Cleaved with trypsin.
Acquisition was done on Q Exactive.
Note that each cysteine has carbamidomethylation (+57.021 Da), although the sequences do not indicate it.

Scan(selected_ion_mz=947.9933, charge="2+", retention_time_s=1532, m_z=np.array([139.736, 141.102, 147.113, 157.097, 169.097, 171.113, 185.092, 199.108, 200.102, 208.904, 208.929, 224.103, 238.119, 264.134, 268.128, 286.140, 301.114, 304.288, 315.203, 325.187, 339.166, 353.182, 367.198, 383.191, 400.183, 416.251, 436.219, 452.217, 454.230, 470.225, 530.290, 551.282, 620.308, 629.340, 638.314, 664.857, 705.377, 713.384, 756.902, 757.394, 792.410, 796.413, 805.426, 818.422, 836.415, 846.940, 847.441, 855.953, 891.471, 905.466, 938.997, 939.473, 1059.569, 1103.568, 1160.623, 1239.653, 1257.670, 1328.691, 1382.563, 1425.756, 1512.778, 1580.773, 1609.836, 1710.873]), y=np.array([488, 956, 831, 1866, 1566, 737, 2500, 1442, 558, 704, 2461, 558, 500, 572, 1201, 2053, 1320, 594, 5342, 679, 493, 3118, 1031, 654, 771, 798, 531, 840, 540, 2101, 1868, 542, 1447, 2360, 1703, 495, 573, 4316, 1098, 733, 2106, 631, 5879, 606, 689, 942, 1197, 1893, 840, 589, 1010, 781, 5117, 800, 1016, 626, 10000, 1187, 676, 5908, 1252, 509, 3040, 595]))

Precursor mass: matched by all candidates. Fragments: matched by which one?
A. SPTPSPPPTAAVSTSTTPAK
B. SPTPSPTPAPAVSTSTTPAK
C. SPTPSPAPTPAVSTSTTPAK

Choice C (SPTPSPAPTPAVSTSTTPAK).

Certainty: 99%
Fragment annotation:
- 141.102: PA-CO internal
- 147.113: y1
- 157.097: a2
- 169.097: PA internal
- 171.113: AV internal
- 185.092: b2
- 199.108: PT internal
- 268.128: b3-H2O
- 286.140: b3
- 315.203: y3
- 353.182: PSPA internal
- 367.198: PAPT internal
- 383.191: b4
- 416.251: y4
- 452.217: b5-H2O
- 470.225: b5
- 530.290: y11^2+
- 551.282: PTPSPA internal
- 620.308: b7-H2O
- 629.340: y13^2+
- 638.314: b7
- 664.857: y14^2+
- 705.377: y7
- 713.384: y15^2+
- 756.902: y16^2+
- 792.410: y8
- 796.413: y17-H2O^2+
- 805.426: y17^2+
- 836.415: b9
- 846.940: y18-H2O^2+
- 847.441: y18-NH3^2+
- 855.953: y18^2+
- 891.471: y9
- 938.997: parent-H2O^2+
- 939.473: parent-NH3^2+
- 1059.569: y11
- 1103.568: b12
- 1160.623: y12
- 1239.653: y13-H2O
- 1257.670: y13
- 1425.756: y15
- 1512.778: y16
- 1580.773: b17
- 1609.836: y17
- 1710.873: y18